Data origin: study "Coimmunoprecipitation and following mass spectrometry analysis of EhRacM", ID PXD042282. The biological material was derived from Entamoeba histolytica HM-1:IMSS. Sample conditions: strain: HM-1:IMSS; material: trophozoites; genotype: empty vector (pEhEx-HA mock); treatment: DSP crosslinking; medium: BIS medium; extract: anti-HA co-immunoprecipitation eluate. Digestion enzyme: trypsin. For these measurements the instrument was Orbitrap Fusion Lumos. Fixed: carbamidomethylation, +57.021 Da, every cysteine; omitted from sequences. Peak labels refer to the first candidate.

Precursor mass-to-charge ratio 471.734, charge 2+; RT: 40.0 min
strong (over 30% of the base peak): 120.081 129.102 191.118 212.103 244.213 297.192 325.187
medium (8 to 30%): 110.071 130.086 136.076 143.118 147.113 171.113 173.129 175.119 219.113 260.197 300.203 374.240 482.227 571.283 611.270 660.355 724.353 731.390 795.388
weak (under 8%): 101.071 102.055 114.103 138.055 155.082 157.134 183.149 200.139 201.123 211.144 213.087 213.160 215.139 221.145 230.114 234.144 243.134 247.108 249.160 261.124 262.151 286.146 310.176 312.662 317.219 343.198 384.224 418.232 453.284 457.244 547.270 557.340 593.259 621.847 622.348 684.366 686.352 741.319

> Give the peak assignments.
120.081 (immonium F); 129.102 (y1-H2O); 191.118 (a2); 147.113 (y1); 219.113 (b2); 724.353 (y6); 660.355 (y6-CH4SO); 130.086 (y1-NH3); 611.270 (y5); 482.227 (y4); 795.388 (y7); 731.390 (y7-CH4SO); 102.055 (immonium E); 547.270 (y5-CH4SO); 418.232 (y4-CH4SO); 234.144 (y2); 593.259 (y5-H2O)

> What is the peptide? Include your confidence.
FALETM(ox)SK (99%)

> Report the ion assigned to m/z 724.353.
For m/z 724.353, the assignment is y6: the last 6 residues (LETMSK), charge 1+.

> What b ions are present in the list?
b2.